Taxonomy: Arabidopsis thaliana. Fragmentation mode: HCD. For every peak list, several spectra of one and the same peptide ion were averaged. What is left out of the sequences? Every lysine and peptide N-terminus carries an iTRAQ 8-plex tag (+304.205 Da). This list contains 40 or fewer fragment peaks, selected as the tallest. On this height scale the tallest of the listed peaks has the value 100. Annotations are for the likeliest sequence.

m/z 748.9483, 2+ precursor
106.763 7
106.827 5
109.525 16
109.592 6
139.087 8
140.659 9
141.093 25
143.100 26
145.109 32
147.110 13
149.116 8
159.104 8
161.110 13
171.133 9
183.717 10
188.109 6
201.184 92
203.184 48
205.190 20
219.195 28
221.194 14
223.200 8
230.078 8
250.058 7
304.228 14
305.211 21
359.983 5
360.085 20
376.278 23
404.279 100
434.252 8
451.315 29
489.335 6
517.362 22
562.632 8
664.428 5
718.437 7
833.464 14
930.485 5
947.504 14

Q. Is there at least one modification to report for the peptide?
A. The answer is no.

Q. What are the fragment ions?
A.
| m/z | ion |
|---|---|
| 451.315 | y1 +K |
| 664.428 | y3 +NV |
| 404.279 | b1 +V |
| 517.362 | b2 +L |
| 718.437 | b4 +SN |
| 833.464 | b5 +D |
| 947.504 | b6 +N |
| 930.485 | b6-NH3 |
| 305.211 | cleaved tag |

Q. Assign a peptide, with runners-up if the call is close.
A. VLSNDNVK
Posterior probability: 0.99
Competing matches: none

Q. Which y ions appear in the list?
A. y1 and y3.

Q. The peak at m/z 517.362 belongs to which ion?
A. m/z 517.362 is identified as b2, representing the first 2 residues (VL), charge 1+.

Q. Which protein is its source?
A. Chaperonin 60 subunit beta 1, chloroplastic (CPN60B1, P21240), residues 525 to 532.